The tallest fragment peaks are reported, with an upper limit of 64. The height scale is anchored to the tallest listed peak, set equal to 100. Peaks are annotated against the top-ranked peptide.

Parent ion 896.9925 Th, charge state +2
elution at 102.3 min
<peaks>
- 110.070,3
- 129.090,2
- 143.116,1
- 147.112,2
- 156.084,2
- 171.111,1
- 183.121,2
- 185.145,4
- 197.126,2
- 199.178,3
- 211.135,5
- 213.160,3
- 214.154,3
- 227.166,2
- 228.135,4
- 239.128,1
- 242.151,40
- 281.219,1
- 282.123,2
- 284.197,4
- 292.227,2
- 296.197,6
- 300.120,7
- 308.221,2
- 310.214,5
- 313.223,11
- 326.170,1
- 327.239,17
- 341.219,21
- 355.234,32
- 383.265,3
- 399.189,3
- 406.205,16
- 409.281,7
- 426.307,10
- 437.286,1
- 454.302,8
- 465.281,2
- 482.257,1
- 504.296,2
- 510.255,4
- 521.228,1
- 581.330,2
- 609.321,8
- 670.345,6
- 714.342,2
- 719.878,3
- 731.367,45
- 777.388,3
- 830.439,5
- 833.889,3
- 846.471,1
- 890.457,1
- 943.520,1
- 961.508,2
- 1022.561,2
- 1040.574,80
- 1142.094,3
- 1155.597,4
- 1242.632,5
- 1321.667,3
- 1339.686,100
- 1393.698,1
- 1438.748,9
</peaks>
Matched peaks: GI-CO internal at 143.12, GI internal at 171.11, VP internal at 197.13, IV internal at 213.16, a_3 at 214.15, b_3 at 242.15, GII internal at 284.20, PSD internal at 300.12, IVP internal at 310.21, DPL internal at 326.17, a_4 at 327.24, b_4 at 355.23, GIIV internal at 383.27, VPSD internal at 399.19, y_4 at 406.21, a_5 at 426.31, b_5 at 454.30, PSDPL internal at 510.26, y_5 at 521.23, PSDPLV internal at 609.32, y_13 2+ at 670.35, y_7-NH3 at 714.34, y_14 2+ at 719.88, y_7 at 731.37, y_8 at 830.44, y_9 at 943.52, y_10-H2O at 1022.56, y_10 at 1040.57, y_11 at 1155.60, y_12 at 1242.63, y_13-H2O at 1321.67, y_13 at 1339.69, y_14 at 1438.75
Best candidate: AGIIVPSDPLVPIDSSGR (99%)
Calculated monoisotopic mass: 1791.9731 Da; Precursor mass error: -1.5 ppm; Backbone bonds with an ion: 11 of 17; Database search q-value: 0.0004

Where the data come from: The sample comes from Paramecium tetraurelia. Digestion: trypsin. The measurements were made on Q Exactive.